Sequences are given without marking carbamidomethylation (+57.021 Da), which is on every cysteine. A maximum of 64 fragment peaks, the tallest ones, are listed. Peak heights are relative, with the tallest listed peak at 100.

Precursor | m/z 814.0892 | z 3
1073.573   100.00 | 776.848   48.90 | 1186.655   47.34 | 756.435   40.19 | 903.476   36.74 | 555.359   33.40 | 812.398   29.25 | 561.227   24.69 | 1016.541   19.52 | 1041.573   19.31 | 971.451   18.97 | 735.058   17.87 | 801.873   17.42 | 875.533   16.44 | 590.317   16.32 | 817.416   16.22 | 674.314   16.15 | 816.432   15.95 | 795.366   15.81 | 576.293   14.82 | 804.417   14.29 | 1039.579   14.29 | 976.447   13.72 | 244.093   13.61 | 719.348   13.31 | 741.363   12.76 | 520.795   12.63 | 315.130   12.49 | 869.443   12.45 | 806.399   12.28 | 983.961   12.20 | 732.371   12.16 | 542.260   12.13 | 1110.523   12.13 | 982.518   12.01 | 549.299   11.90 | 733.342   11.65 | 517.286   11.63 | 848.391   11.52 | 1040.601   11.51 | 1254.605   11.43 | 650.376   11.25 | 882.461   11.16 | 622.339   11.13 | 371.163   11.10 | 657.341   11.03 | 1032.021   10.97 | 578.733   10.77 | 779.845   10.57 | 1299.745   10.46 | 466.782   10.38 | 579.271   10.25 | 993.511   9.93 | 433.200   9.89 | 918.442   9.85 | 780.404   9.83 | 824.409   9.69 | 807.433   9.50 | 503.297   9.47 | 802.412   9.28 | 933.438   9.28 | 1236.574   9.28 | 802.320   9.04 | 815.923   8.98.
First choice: DQATYVSTQFLIGLM[Oxidation]SNPALVR
Certainty: 90%
Chemical formula: C108H174N28O34S
Calculated monoisotopic mass: 2439.2468 Da
Precursor error: -0.4 ppm
Neutral mass: 2439.246 Da
Matched peaks: y5 (555.36); y7 (756.44); y8 (903.48); y9 (1016.54); y10 (1073.57); y11 (1186.66); y12 (1299.75); y12(2+) (650.38); b2 (244.09); b3 (315.13); b11 (1254.61); b5-H2O (561.23); b8-H2O (848.39); b9-H2O (976.45); b11-H2O (1236.57)

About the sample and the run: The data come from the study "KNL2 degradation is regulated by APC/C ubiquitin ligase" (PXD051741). Sample source (organism): Arabidopsis thaliana. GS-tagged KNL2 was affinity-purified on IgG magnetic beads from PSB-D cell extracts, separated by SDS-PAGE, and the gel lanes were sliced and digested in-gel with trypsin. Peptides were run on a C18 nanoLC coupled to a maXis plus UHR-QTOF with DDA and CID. Recorded for this sample: extract: IgG bead affinity purification, in-gel tryptic digest. Proteins were cut into peptides with trypsin. Source instrument: maXis.